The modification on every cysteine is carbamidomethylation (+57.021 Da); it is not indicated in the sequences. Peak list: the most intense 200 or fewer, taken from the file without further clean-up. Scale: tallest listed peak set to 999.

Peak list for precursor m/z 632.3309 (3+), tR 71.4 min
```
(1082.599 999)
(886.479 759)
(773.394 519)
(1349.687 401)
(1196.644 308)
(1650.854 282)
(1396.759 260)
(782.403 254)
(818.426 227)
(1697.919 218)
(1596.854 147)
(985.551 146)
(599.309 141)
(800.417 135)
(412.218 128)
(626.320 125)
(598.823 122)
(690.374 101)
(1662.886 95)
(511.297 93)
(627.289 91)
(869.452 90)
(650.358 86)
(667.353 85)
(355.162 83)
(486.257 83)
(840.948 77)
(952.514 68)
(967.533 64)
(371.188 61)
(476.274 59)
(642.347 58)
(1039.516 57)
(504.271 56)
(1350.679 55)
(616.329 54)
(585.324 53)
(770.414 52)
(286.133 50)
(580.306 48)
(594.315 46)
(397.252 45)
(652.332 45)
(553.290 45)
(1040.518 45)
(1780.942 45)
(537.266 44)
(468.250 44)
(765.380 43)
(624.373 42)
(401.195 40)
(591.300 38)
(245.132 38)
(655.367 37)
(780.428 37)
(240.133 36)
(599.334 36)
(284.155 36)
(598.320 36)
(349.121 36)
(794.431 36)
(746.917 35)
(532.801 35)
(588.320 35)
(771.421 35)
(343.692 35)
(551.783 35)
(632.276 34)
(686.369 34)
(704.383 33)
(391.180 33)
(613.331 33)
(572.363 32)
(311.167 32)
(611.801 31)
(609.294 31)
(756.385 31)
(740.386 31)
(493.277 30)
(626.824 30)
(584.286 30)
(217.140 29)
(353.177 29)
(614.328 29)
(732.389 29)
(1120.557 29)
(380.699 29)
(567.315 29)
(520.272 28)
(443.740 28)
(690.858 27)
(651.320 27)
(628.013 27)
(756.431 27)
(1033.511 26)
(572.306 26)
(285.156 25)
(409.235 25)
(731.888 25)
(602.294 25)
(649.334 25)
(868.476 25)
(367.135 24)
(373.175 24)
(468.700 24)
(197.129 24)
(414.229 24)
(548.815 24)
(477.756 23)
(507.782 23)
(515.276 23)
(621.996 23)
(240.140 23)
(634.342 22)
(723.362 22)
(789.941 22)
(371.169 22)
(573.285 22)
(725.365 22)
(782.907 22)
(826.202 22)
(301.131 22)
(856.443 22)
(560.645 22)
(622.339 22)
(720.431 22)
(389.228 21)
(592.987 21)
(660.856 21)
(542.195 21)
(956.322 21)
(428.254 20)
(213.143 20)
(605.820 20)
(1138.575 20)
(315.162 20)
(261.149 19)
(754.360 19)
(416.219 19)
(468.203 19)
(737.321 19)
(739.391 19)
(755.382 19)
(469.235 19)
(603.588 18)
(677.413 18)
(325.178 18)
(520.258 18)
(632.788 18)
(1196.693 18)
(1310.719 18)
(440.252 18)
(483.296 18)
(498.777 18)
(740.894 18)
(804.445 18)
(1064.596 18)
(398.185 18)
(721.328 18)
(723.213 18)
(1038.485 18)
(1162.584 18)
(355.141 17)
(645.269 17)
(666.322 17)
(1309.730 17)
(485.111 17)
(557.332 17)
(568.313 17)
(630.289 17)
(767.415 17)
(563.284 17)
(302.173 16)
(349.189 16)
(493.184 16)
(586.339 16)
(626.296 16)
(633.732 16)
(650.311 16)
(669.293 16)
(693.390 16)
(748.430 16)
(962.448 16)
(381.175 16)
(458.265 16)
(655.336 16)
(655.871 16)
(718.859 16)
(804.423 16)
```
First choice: MISTLPNVMQLYDKNK
Match probability: 99%
Alternative assignments: n/a
Modified residues: none | Molecular formula: C83H139N21O25S2 | Explained intensity: 22% | Bond coverage: 9 of 15 | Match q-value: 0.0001
Marked peaks: 217.140 -> a2+, 245.132 -> b2+, 302.173 -> int(IST), 486.257 -> y4-H2O+, 504.271 -> y4+, 520.272 -> y8++, 626.320 -> prec-H2O+++, 649.334 -> y5-H2O+, 650.311 -> y5-NH3+, 667.353 -> y5+, 731.888 -> y12++, 732.389 -> y12++ iso1, 739.391 -> b7-H2O+, 773.394 -> y13-H2O++, 780.428 -> y6+, 782.403 -> y13++, 782.907 -> y13++ iso1, 856.443 -> b8+, 1039.516 -> y8+, 1040.518 -> y8+ iso1, 1138.575 -> y9+, 1349.687 -> y11+, 1350.679 -> y11+ iso1, 1650.854 -> y14+

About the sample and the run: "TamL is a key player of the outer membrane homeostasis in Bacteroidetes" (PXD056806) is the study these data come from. Species: Flavobacterium johnsoniae. Experimental condition: medium: CYE medium. Enzymatic digestion was performed using trypsin. Recorded on timsTOF Pro.